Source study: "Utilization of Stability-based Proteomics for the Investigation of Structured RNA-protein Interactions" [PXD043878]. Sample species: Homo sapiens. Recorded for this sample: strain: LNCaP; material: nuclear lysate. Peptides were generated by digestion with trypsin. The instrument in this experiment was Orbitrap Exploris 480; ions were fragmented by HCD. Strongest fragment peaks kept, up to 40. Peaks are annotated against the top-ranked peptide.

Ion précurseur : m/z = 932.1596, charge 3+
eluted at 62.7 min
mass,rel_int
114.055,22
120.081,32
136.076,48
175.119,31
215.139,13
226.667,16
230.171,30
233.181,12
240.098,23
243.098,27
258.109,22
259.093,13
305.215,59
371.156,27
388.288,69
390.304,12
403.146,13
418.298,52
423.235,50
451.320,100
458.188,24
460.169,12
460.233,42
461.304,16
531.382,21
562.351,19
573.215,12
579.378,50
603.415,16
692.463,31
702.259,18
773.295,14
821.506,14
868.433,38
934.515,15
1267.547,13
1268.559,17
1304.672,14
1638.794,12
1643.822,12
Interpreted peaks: 451.320 -> y1, 579.378 -> y2, 692.463 -> y3, 821.506 -> y4, 114.055 -> b1, 243.098 -> b2, 371.156 -> b3, 458.188 -> b4, 573.215 -> b5, 702.259 -> b6, 773.295 -> b7, 1304.672 -> b9, 562.351 -> y2-NH3, 403.146 -> internal SDEA, 460.169 -> internal EQSD, 603.415 -> internal AVK(tmtpro), 136.076 -> immonium Y, 305.215 -> whole tag
Top candidate: (ac)-AEQSDEAVK(tmtpro)YYTLEEIQK(tmtpro)
How sure: confident, 99%
Mods: acetylation on the N-terminus, a TMTpro tag on K9 and a TMTpro tag on K18 | Formula: C112[13C]14H198N24[15N]4O42 | Precursor mass error: +0.0 ppm | Cleavages seen: 12 of 17 | From protein: Cytochrome b5 (CYB5A, P00167) | Position in protein: 2-19 | Species: Homo sapiens | Precursor neutral mass: 2793.457 Da | Order taken from the database: V8-K9, Y10-E14